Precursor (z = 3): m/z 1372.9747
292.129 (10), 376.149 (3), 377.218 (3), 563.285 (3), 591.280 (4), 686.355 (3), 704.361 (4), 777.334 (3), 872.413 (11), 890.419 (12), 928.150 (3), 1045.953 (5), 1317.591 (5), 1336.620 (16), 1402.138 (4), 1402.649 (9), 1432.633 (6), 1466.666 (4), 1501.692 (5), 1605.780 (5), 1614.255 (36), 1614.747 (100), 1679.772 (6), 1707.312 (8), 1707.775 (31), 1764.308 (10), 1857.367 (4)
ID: AGYLGELGEPQAQMPTASLLAQLETDDYSGSEQYRGDR [60%]
Assigned peaks: 1614.75 -> y29^2 M+1, 1614.26 -> y29^2, 1336.62 -> y24^2, 890.42 -> b9, 872.41 -> b9-H2O, 292.13 -> b3, 1402.65 -> y25^2 M+1, 1707.31 -> y31^2, 1432.63 -> y12, 1317.59 -> y11, 1501.69 -> y27^2, 591.28 -> b6, 704.36 -> b7, 1402.14 -> y25^2, 686.36 -> b7-H2O, 563.29 -> a6

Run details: Material from Pseudomonas aeruginosa PAO1 was analysed. The sample: strain: PAO1; material: cell lysate; medium: iron-starvation medium. Digestion of the proteins employed trypsin. The spectra were recorded on Q Exactive.